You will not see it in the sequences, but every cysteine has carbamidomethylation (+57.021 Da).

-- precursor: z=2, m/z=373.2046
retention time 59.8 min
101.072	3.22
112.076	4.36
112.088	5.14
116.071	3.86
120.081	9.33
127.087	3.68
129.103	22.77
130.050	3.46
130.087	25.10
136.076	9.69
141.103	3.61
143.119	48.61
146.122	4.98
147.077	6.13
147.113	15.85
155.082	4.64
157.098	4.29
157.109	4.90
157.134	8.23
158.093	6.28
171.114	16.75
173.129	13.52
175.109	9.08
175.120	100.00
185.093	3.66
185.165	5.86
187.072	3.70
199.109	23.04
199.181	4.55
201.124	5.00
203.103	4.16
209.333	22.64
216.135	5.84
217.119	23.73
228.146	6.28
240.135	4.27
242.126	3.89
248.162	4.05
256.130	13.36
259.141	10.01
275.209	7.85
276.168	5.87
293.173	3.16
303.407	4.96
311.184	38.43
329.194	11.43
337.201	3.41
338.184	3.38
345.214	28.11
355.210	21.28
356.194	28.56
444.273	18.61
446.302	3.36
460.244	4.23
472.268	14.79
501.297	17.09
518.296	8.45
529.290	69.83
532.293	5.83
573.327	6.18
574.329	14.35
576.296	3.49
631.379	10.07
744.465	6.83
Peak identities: 112.088 -> imm(R-NH3), 120.081 -> imm(F), 199.109 -> y2-H2O, 217.119 -> y2, 228.146 -> b2, 256.130 -> y3-H2O, 444.273 -> a4, 472.268 -> b4, 501.297 -> a5, 529.290 -> b5
Call: RAPFGPT (prob. 0.75)

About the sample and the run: Species sampled: Drosophila melanogaster. Protease for the digest: trypsin. Fragmented using HCD.